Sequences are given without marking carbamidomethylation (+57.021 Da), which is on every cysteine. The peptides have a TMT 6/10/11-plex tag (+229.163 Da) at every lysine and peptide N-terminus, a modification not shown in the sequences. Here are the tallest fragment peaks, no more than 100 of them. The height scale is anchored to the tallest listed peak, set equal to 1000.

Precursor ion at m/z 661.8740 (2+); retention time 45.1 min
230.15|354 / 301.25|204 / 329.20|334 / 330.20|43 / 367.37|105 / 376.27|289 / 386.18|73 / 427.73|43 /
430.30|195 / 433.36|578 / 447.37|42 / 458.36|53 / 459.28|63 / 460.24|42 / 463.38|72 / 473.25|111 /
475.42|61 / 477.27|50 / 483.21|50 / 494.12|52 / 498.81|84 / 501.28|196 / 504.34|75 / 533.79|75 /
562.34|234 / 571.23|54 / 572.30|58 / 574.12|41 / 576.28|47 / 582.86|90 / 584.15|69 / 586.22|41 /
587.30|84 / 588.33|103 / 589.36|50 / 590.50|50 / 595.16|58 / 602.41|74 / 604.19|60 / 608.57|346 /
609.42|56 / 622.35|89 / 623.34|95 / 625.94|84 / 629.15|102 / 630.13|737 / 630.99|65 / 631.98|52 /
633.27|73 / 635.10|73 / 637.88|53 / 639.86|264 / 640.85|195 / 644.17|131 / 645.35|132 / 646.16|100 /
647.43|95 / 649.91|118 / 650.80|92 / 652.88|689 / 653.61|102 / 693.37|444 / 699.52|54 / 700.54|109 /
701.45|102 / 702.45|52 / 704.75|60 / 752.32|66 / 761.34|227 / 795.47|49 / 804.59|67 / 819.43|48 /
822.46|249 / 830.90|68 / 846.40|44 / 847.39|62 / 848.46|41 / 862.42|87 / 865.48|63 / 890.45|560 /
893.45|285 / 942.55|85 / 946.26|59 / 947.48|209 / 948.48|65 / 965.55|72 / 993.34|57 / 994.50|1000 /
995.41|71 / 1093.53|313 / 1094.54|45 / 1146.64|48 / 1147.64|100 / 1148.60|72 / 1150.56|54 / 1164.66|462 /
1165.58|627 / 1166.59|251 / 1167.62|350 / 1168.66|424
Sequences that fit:
1. VTAEMEGK (confidence 99%)
Modifications: only the fixed ones | Elemental formula: C51[13C]8H101N11[15N]2O18S | Monoisotopic mass: 1321.7317 Da | Precursor mass error: +1.3 ppm
Annotation: 301.25 is a1 | 329.20 is b1 | 376.27 is y1 | 430.30 is b2 | 433.36 is y2 | 473.25 is a3 | 483.21 is b3-H2O | 501.28 is b3 | 562.34 is y3 | 602.41 is a4 | 652.88 is p-H2O++ | 693.37 is y4 | 761.34 is b5 | 822.46 is y5 | 862.42 is a6 | 890.45 is b6 | 893.45 is y6 | 947.48 is b7 | 948.48 is b7 isotope | 994.50 is y7 | 995.41 is y7 isotope

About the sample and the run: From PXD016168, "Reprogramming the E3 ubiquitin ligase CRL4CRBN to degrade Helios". The sample was sourced from Homo sapiens. Conditions of this sample: run type: fraction series; strain: Jurkat; material: cells; health: T-cell acute lymphoblastic leukemia cell line; time: 4 hours; tmt channels: vehicle (DMSO) x3, ALV1 1 µM, ALV2 1 µM; fraction: 7. Protein digestion was performed with trypsin. Peptides were fragmented with CID and the spectra were recorded on Orbitrap Fusion Lumos. Fragment masses are of low resolution, good to about 0.5 m/z.